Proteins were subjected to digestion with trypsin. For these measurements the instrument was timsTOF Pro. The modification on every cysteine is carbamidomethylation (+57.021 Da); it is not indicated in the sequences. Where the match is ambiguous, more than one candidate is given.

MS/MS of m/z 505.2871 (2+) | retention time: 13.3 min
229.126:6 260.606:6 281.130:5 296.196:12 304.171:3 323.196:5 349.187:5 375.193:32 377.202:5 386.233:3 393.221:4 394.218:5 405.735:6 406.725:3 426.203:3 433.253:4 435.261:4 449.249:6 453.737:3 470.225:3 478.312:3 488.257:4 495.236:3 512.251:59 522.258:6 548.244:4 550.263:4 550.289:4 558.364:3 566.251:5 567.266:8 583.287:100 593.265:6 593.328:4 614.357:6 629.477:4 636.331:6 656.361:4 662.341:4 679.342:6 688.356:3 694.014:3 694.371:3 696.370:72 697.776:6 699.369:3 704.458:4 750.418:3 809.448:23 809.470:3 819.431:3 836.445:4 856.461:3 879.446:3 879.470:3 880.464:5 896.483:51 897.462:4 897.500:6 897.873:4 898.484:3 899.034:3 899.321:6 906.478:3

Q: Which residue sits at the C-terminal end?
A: R = arginine.

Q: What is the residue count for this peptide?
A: 9 residues.

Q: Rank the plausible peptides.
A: LSLLAHAER (high)

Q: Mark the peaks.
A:
m/z 296.196: b3-H2O
m/z 375.193: y3
m/z 393.221: int. LAHA
m/z 512.251: y4
m/z 583.287: y5
m/z 679.342: y6-NH3
m/z 696.370: y6
m/z 809.448: y7
m/z 896.483: y8

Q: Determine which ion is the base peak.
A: The ion y5 accounts for m/z 583.287: the last 5 residues (AHAER), charge 1+.